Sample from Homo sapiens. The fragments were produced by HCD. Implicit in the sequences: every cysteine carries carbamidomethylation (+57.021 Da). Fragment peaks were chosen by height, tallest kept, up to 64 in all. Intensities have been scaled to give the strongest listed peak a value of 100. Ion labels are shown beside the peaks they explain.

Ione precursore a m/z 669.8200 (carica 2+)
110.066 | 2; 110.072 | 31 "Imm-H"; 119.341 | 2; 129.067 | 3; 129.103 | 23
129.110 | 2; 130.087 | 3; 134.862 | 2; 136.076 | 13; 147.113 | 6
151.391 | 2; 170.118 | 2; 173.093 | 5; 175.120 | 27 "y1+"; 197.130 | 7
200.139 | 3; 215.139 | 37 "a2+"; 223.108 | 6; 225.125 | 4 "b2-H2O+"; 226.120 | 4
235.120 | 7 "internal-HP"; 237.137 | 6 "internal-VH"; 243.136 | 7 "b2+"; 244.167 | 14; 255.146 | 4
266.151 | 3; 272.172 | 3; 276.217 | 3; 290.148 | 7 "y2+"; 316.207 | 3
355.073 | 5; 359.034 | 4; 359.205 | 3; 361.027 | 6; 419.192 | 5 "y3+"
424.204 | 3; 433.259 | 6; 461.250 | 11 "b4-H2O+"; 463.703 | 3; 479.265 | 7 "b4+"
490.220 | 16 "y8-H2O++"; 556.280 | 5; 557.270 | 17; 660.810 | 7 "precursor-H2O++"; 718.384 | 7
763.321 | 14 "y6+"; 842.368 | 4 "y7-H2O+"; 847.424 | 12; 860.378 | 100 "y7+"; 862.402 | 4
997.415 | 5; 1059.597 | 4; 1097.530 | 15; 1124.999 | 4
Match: EIVHPSQEEDR
Confidence: 99%
Elemental formula: C55H87N17O22
Backbone bonds with an ion: 6 of 10
Protein: Serine/threonine-protein phosphatase 6 regulatory subunit 3 (PPP6R3, Q5H9R7)
Measured neutral mass: 1337.625 Da